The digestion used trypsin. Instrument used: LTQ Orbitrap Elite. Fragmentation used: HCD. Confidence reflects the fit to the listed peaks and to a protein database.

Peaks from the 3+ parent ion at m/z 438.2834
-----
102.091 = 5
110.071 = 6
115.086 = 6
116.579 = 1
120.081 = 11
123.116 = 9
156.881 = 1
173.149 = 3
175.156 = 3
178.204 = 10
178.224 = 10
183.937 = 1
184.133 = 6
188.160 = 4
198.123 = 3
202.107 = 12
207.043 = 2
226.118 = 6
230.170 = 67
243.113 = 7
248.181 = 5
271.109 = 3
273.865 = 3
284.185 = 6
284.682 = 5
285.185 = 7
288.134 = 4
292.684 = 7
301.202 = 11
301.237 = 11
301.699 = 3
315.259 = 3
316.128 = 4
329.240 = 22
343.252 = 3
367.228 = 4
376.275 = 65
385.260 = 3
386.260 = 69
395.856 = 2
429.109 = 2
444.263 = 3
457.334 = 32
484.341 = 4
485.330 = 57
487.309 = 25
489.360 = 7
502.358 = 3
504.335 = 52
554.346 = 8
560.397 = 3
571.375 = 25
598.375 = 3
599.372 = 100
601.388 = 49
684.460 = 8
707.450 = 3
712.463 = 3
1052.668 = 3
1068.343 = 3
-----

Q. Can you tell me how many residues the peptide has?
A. 8 residues.

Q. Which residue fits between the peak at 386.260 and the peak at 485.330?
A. The peaks are 99.070 apart, matching valine (V) with residue mass 99.068.

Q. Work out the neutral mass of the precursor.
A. It is 1311.828 Da, since (m/z − 1.00728) × 3 gives that value.

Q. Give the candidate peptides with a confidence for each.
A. [+229.1629]-VGVNLPQK[+229.1629] (confident, 99%)

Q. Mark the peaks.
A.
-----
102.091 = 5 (?)
110.071 = 6 (?)
115.086 = 6 (?)
116.579 = 1 (?)
120.081 = 11 (?)
123.116 = 9 (?)
156.881 = 1 (?)
173.149 = 3 (?)
175.156 = 3 (?)
178.204 = 10 (?)
178.224 = 10 (?)
183.937 = 1 (?)
184.133 = 6 (?)
188.160 = 4 (?)
198.123 = 3 (internal-PQ-28)
202.107 = 12 (?)
207.043 = 2 (?)
226.118 = 6 (internal-PQ)
230.170 = 67 (intact tag)
243.113 = 7 (?)
248.181 = 5 (?)
271.109 = 3 (?)
273.865 = 3 (?)
284.185 = 6 (?)
284.682 = 5 (?)
285.185 = 7 (?)
288.134 = 4 (?)
292.684 = 7 (y3-17^2+)
301.202 = 11 (?)
301.237 = 11 (?)
301.699 = 3 (?)
315.259 = 3 (?)
316.128 = 4 (?)
329.240 = 22 (b1)
343.252 = 3 (?)
367.228 = 4 (?)
376.275 = 65 (y1)
385.260 = 3 (?)
386.260 = 69 (b2)
395.856 = 2 (?)
429.109 = 2 (?)
444.263 = 3 (?)
457.334 = 32 (a3)
484.341 = 4 (?)
485.330 = 57 (b3)
487.309 = 25 (y2-17)
489.360 = 7 (?)
502.358 = 3 (?)
504.335 = 52 (y2)
554.346 = 8 (?)
560.397 = 3 (?)
571.375 = 25 (a4)
598.375 = 3 (?)
599.372 = 100 (b4)
601.388 = 49 (y3)
684.460 = 8 (a5)
707.450 = 3 (?)
712.463 = 3 (b5)
1052.668 = 3 (?)
1068.343 = 3 (?)
-----

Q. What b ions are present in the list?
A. b1, b2, b3, b4 and b5.

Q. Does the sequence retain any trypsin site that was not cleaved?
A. Zero.

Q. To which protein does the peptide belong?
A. Phosphoglycerate kinase 1 (Pgk1, P09411), residues 177 to 184; it is shared, with other genes numbering 1.

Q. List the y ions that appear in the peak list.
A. y1, y2 and y3.